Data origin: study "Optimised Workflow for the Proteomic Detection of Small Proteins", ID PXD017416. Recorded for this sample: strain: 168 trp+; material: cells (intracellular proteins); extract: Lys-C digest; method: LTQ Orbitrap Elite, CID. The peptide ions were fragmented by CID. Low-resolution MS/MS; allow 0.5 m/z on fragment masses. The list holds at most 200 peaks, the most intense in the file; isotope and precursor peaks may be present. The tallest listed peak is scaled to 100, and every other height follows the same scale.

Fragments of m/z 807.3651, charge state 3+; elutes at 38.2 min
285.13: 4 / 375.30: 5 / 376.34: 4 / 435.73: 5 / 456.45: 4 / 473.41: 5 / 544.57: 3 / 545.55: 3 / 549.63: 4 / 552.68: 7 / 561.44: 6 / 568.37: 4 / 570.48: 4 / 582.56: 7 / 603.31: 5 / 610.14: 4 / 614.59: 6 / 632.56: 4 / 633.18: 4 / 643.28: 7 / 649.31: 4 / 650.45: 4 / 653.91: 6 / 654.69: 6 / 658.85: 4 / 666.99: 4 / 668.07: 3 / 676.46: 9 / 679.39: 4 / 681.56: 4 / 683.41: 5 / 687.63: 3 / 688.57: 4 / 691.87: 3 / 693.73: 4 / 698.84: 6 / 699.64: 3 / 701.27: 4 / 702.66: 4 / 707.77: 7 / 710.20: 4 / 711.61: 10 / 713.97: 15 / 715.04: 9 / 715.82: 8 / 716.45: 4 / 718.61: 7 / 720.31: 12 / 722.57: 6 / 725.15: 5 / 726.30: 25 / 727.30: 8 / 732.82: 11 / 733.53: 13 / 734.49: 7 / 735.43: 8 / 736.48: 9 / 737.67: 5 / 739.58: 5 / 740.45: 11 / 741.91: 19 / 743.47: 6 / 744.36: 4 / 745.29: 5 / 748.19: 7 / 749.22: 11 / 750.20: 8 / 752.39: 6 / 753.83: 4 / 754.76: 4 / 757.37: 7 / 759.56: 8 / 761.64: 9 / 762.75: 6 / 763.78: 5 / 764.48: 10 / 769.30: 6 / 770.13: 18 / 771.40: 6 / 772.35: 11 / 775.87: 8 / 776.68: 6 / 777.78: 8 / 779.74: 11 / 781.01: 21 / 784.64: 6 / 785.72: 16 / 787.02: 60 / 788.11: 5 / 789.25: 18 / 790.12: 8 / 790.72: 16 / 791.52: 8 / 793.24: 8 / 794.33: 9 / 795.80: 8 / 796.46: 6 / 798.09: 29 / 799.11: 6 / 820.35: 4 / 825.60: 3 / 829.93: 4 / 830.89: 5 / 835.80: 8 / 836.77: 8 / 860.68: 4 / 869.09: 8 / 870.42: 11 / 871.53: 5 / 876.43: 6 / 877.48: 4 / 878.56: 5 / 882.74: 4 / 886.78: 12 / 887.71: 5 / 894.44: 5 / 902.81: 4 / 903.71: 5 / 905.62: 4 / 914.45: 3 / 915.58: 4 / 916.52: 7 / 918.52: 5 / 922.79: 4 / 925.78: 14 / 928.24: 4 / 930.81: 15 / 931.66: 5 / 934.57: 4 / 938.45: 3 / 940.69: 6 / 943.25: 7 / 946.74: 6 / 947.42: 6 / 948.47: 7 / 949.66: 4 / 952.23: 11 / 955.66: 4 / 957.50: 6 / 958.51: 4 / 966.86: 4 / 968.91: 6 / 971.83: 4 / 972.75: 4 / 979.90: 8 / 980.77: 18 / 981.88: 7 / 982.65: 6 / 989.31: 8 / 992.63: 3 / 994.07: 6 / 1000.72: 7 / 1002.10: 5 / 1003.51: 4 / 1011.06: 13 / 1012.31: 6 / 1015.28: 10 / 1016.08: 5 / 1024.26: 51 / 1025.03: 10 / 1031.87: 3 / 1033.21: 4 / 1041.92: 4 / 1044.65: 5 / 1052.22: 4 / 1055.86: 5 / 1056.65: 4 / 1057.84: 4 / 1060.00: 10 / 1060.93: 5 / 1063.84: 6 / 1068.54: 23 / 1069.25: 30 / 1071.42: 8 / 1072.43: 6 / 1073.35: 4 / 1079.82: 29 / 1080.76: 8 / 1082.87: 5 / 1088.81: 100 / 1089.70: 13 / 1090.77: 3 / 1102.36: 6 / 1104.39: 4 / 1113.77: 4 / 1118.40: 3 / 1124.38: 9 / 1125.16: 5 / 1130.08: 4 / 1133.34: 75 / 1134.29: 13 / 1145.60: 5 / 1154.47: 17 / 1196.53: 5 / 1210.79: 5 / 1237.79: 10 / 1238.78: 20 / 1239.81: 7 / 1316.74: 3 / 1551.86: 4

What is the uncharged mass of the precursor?
2419.073 Da, calculated as (m/z − 1.00728) × 3.

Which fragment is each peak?
285.13 = y2 | 676.46 = y5 | 870.42 = y7 | 1104.39 = y9 | 779.74 = y13^2+ | 886.78 = y15^2+ | 952.23 = y16^2+ | 980.77 = y17^2+ | 1024.26 = y18^2+ | 1088.81 = y19^2+ | 726.30 = y19^3+ | 1154.47 = y20^2+ | 649.31 = b6 | 1316.74 = b12 | 732.82 = b13^2+ | 775.87 = b14^2+ | 930.81 = b17^2+ | 1068.54 = b19^2+ | 1133.34 = b20^2+ | 871.53 = y7 iso1

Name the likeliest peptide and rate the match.
  LMESGMNVARLNFSHGDFEEH (99%)